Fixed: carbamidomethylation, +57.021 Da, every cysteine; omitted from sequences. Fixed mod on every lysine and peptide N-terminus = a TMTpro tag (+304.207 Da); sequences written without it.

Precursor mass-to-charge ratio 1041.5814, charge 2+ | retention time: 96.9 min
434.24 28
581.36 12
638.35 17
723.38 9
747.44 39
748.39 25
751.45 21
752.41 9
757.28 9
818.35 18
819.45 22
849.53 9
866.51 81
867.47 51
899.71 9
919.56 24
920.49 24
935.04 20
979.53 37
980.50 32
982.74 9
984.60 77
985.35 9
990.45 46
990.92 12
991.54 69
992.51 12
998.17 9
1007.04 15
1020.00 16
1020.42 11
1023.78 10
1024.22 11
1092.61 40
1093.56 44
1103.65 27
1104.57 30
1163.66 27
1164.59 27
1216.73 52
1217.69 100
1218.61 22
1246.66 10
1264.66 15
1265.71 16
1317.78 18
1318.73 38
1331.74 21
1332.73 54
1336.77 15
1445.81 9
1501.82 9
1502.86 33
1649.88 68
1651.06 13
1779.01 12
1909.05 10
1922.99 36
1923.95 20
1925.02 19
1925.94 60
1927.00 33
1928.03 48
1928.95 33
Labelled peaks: 747.44 = y(6), 818.35 = y(7), 919.56 = y(8), 990.45 = y(9), 1103.65 = y(10), 1216.73 = y(11), 1331.74 = y(12), 1501.82 = y(14), 434.24 = b(1), 581.36 = b(2), 638.35 = b(3), 751.45 = b(4), 866.51 = b(5), 979.53 = b(6), 1092.61 = b(7), 1163.66 = b(8), 1264.66 = b(9), 1246.66 = b(9)-H2O, 1317.78 = b(10)-H2O, 723.38 = a(4) or y(13)^2, 752.41 = b(4) 13C, 867.47 = b(5) 13C
Best hit: EFGLDLIATAPNVVYR
Certainty: very high
Mods: only the fixed ones; Calculated monoisotopic mass: 2081.1482 Da; Error: +0.0 ppm; Matched intensity: 35%; Backbone bonds with an ion: 10 of 15; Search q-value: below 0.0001; Protein match: Elongation factor 4 (lepA, A0ABY3WZA8)

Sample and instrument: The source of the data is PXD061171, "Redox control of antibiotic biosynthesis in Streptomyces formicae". The specimen is from Streptomyces formicae. Sample details: material: whole-cell biomass; medium: SFM agar; time: 5 days growth. Digestion was done with trypsin. Mass spectrometer Orbitrap Eclipse, fragmentation CID. The fragment scans are low resolution (about ±0.5 m/z).